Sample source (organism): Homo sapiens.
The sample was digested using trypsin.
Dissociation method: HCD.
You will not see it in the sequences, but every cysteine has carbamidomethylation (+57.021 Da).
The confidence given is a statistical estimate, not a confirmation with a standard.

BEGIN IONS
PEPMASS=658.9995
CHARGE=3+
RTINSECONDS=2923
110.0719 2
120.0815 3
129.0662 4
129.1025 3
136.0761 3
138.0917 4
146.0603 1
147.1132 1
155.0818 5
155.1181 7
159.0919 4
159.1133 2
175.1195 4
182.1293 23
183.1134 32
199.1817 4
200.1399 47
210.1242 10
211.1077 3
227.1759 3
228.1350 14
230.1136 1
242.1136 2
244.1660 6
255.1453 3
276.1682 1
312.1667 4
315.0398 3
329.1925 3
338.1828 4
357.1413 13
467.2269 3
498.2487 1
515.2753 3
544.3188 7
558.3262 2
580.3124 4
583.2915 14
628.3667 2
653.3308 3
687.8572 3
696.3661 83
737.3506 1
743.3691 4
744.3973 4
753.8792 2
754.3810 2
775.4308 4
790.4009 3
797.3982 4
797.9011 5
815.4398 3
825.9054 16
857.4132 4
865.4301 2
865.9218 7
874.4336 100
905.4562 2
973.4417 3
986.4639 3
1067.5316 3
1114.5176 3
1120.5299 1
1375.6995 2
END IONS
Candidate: QVPGSDPARYEFLWGPR
Est. probability: 80%
Also possible: QVPGSN(deam)PARYEFLWGPR (10%)
Another sequence also explains some of the peaks.
Peak identities for the leading candidate: 874.4336 = y(15)++, 696.3661 = y(11)++, 200.1399 = a(2), 825.9054 = y(14)++, 583.2915 = y(15)+++, 228.1350 = b(2), 357.1413 = internal PGSD, 210.1242 = b(2)-H2O, 865.9218 = y(15)-NH3++, 797.9011 = y(13)++ isotope, 155.0818 = internal PG, 312.1667 = y(3)-NH3, 775.4308 = y(6), 159.0919 = imm. W, 175.1195 = y(1), 797.3982 = y(13)++, 515.2753 = y(4), 211.1077 = b(2)-NH3, 120.0815 = imm. F, 136.0761 = imm. Y, 1067.5316 = y(8), 687.8572 = y(11)-NH3++, 653.3308 = parent-NH3+++, 329.1925 = y(3), 255.1453 = y(2)-NH3, 628.3667 = y(5), 865.4301 = y(15)-H2O++, 754.3810 = y(12)++ isotope, 753.8792 = y(12)++, 242.1136 = internal PGS, 498.2487 = y(4)-NH3